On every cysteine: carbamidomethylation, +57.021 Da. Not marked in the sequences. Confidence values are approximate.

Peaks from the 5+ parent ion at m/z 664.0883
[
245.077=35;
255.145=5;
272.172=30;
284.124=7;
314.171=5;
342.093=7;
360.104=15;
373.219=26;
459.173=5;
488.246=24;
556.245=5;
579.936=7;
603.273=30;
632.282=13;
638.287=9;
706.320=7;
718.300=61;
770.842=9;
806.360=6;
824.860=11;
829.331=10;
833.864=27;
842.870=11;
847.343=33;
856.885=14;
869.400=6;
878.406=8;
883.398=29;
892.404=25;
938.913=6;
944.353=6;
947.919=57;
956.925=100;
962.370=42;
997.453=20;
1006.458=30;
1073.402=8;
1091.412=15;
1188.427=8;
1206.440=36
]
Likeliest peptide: EATAEEIEHGHAHGASGVEVVDEDEDDDTPR, probability 99%
Modifications: none
Molecular formula: C134H202N40O59
Precursor error: +0.5 ppm
Explained intensity: 90%
Bonds covered: 15 of 30
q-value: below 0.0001
Measured neutral mass: 3315.405 Da
Stretches of unproven order: E1-A12, H13-A15, S16-G17, P30-R31
Assignments:
[
245.077=35 internal-DE;
255.145=5 y2-NH3;
272.172=30 y2;
284.124=7 b3-H2O;
314.171=5 internal-VVD;
342.093=7 internal-DED-H2O;
360.104=15 internal-DED;
373.219=26 y3;
459.173=5 internal-VDED;
488.246=24 y4;
556.245=5 unassigned;
579.936=7 unassigned;
603.273=30 y5;
632.282=13 unassigned;
638.287=9 b12(2+);
706.320=7 unassigned;
718.300=61 y6;
770.842=9 b15(2+);
806.360=6 unassigned;
824.860=11 unassigned;
829.331=10 y7-H2O;
833.864=27 b17-H2O(2+);
842.870=11 b17(2+);
847.343=33 y7;
856.885=14 unassigned;
869.400=6 unassigned;
878.406=8 unassigned;
883.398=29 b18-H2O(2+);
892.404=25 b18(2+);
938.913=6 unassigned;
944.353=6 y8-H2O;
947.919=57 b19-H2O(2+);
956.925=100 b19(2+);
962.370=42 y8;
997.453=20 b20-H2O(2+);
1006.458=30 b20(2+);
1073.402=8 y9-H2O;
1091.412=15 y9;
1188.427=8 y10-H2O;
1206.440=36 y10
]

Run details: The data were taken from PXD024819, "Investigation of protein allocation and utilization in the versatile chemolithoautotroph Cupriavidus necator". Organism(s): Cupriavidus necator H16. Sample details: strain: H16 (DSM 428); genome: GCA_000009285.2; material: whole cells; setting: chemostat steady state; medium: minimal medium, ammonium limitation (fructose carbon source); dilution rate: 0.20 per hour. Enzymatic digestion was performed using trypsin. Fragmentation by HCD; spectra measured on Q Exactive HF.